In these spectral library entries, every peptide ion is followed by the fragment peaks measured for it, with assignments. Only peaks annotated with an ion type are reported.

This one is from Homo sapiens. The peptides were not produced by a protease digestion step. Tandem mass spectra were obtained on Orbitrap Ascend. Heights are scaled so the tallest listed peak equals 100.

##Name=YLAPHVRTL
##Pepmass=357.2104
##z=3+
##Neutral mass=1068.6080
110.071, 8 <imm(H)>
132.102, 2 <y1>
136.076, 67 <imm(Y)>
141.102, 2 <internal-AP-CO>
157.134, 4 <internal-LA-CO>
169.097, 1 <internal-AP>
185.129, 1 <internal-LA>
207.124, 2 <internal-PH-CO>
209.140, 2 <internal-HV-CO>
233.150, 1 <y2>
235.119, 12 <internal-PH>
237.135, 1 <internal-HV>
249.160, 10 <a2>
389.252, 5 <y3>
488.320, 34 <y4>
625.378, 92 <y5>
704.419, 4 <y6-H2O>
722.431, 100 <y6>
775.459, 3 <y7-H2O>
793.467, 14 <y7>
How sure: 0.99

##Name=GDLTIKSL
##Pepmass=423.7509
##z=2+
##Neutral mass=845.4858
132.102, 11 <y1>
145.061, 9 <a2>
173.056, 9 <b2>
201.123, 22 <y2-H2O>
219.134, 13 <y2>
286.138, 6 <b3>
328.722, 14 <y6-H2O^2>
329.219, 17 <y3-H2O>
343.235, 9 <internal-TIK>
347.229, 94 <y3>
369.177, 26 <b4-H2O>
386.235, 9 <y7-H2O^2>
387.186, 14 <b4>
430.266, 16 <internal-TIKS>
442.303, 11 <y4-H2O>
460.314, 61 <y4>
543.351, 16 <y5-H2O>
561.362, 100 <y5>
674.447, 17 <y6>
715.399, 8 <b7>
How sure: 0.99

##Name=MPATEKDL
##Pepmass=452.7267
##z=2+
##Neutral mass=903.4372
132.102, 8 <y1>
141.102, 4 <internal-PA-CO>
169.097, 4 <internal-PA>
201.106, 4 <a2>
203.102, 3 <internal-TE-CO>
231.098, 3 <internal-TE>
247.129, 2 <y2>
270.145, 3 <internal-PAT>
300.138, 3 <b3>
358.197, 2 <y3-NH3>
375.223, 7 <y3>
399.187, 3 <internal-PATE>
430.233, 2 <internal-ATEK>
474.220, 3 <internal-TEKD>
486.256, 2 <y4-H2O>
504.267, 3 <y4>
605.315, 13 <y5>
642.308, 13 <internal-PATEKD>
658.341, 4 <y6-H2O>
676.352, 18 <y6>
755.393, 17 <y7-H2O>
773.406, 100 <y7>
How sure: 0.99

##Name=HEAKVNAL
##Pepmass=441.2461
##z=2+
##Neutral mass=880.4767
110.071, 28 <imm(H)>
132.102, 3 <y1>
158.093, 4 <internal-NA-CO>
186.087, 1 <internal-NA>
200.140, 2 <internal-AK>
203.139, 5 <y2>
239.114, 7 <a2>
249.098, 6 <b2-H2O>
267.109, 21 <b2>
285.156, 2 <internal-VNA>
317.182, 2 <y3>
320.136, 4 <b3-H2O>
329.183, 1 <internal-EAK>
331.667, 8 <b6-NH3^2>
338.146, 5 <b3>
366.693, 6 <b7-H2O^2>
367.186, 7 <b7-NH3^2>
413.251, 2 <internal-AKVN>
428.251, 5 <internal-EAKV>
432.239, 2 <prec-H2O^2>
432.733, 6 <prec-NH3^2>
466.242, 4 <b4>
544.346, 2 <y5>
547.300, 17 <b5-H2O>
565.310, 6 <b5>
598.356, 1 <y6-NH3>
615.383, 14 <y6>
662.328, 7 <b6-NH3>
679.353, 9 <b6>
722.394, 25 <a7>
733.361, 2 <b7-NH3>
744.427, 14 <y7>
750.391, 14 <b7>
881.484, 100 <prec>
How sure: 0.99